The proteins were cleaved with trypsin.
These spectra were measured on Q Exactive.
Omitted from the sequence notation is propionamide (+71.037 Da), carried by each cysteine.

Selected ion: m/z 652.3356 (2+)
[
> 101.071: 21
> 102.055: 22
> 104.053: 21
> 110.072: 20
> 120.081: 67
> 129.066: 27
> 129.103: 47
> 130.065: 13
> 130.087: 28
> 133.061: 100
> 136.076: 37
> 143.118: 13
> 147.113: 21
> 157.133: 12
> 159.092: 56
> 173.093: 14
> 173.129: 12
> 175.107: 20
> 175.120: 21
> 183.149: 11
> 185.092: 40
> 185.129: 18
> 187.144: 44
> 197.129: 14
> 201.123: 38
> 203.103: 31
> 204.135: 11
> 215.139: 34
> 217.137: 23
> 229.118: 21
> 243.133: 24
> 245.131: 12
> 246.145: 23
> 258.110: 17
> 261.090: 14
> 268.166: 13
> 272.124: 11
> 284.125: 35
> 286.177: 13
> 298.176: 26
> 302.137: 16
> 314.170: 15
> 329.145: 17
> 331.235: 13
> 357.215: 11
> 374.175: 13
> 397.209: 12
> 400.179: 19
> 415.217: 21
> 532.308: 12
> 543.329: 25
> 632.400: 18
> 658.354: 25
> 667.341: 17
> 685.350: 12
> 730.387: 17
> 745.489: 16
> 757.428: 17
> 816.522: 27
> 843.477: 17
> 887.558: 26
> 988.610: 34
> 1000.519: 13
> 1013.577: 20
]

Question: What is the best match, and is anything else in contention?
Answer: GAEAALTALEMIN
Estimated confidence: 0.99
Other candidates: none

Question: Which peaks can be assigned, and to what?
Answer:
ion	m/z
y_1	133.061
y_2	246.145
b_2	129.066
b_3	258.110
b_4	329.145
b_5	400.179
b_8	685.350
y_2-NH3	229.118
b_8-H2O	667.341
a_2	101.071
imm E	102.055
imm M	104.053

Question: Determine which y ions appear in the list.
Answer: y1 and y2.